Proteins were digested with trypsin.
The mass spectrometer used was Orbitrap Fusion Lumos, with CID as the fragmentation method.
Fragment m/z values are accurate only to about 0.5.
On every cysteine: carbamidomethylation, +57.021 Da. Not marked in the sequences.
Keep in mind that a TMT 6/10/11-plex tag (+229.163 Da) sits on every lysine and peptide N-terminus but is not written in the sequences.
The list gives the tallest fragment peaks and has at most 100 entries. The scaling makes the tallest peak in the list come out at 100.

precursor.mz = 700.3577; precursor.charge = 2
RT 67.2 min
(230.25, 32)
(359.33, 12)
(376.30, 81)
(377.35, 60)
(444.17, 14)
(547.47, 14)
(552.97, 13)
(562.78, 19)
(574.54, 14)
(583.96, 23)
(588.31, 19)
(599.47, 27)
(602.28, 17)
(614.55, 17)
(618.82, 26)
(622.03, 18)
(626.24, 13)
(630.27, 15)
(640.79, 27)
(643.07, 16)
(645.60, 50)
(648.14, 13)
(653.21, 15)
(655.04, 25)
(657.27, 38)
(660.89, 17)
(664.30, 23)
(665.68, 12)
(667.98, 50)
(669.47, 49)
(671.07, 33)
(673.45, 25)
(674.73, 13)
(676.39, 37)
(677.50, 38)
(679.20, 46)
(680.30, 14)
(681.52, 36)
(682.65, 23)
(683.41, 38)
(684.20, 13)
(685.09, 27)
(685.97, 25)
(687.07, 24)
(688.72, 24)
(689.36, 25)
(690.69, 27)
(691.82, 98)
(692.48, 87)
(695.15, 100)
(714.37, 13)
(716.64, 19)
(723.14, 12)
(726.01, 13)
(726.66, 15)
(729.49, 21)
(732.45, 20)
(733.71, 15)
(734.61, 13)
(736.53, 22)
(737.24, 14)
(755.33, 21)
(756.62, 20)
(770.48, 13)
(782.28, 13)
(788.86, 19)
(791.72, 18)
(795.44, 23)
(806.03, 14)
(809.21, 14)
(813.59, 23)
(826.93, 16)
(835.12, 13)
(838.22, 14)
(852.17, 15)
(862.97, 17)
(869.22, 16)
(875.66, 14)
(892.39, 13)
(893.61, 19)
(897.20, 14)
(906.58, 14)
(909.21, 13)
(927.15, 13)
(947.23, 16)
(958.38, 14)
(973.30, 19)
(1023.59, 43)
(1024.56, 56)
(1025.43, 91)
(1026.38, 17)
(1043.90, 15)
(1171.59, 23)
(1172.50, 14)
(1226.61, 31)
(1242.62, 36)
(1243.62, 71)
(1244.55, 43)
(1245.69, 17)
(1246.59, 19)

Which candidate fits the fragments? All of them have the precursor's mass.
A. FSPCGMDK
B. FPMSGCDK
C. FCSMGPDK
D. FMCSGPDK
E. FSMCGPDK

Final answer: D, FMCSGPDK.

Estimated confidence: 99%
Annotated peaks:
mz,ion
376.30,y1
588.31,y3
645.60,y4
732.45,y5
1023.59,y7
1024.56,b7
359.33,y1-17
691.82,p-18^2+